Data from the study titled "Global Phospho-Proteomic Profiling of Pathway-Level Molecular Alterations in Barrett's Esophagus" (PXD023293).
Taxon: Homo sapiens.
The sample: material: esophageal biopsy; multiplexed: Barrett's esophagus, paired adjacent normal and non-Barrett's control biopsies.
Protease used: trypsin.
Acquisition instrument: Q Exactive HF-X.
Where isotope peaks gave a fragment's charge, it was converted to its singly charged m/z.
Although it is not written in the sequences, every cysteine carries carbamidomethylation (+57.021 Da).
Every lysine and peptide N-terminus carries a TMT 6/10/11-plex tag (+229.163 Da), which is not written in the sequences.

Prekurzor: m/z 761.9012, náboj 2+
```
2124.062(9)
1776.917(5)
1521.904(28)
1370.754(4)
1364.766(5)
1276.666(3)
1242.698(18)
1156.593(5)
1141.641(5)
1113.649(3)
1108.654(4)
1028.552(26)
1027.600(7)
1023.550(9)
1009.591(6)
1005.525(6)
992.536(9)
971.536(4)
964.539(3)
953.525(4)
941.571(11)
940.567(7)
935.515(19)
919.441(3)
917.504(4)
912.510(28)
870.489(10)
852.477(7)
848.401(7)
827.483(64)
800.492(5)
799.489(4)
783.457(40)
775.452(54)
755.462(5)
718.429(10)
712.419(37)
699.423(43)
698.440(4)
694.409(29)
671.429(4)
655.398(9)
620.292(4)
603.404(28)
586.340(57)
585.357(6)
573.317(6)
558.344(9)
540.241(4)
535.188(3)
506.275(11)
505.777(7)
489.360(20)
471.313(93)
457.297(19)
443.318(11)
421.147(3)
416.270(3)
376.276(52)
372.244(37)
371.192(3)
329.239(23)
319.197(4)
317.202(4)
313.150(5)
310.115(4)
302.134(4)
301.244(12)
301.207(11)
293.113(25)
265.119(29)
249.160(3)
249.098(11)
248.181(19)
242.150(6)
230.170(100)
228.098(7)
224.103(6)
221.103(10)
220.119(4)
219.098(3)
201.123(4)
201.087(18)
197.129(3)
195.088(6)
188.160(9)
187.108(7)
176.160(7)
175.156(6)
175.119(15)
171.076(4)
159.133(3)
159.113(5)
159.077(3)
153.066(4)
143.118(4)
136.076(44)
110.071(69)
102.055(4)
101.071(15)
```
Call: AAVPSGASTGIYEA, almost certain
PTMs: only the fixed ones | Monoisotopic mass: 1521.7878 Da | Error: +0.0 ppm | Backbone bonds with an ion: 11 of 13 | Observed mass: 1521.788 Da | Cleavage: one end was not made by the enzyme
Fragment annotation:
102.055 → imm E
136.076 → imm Y
201.087 → y2-18
219.098 → y2
230.170 → tag ion
301.207 → b1
313.150 → int PSGA
372.244 → b2
443.318 → a3
471.313 → b3
655.398 → b5
694.409 → b6-18
712.419 → b6
755.462 → a7
783.457 → b7
852.477 → b8-18
870.489 → b8
953.525 → b9-18
971.536 → b9
1028.552 → b10
1113.649 → a11
1141.641 → b11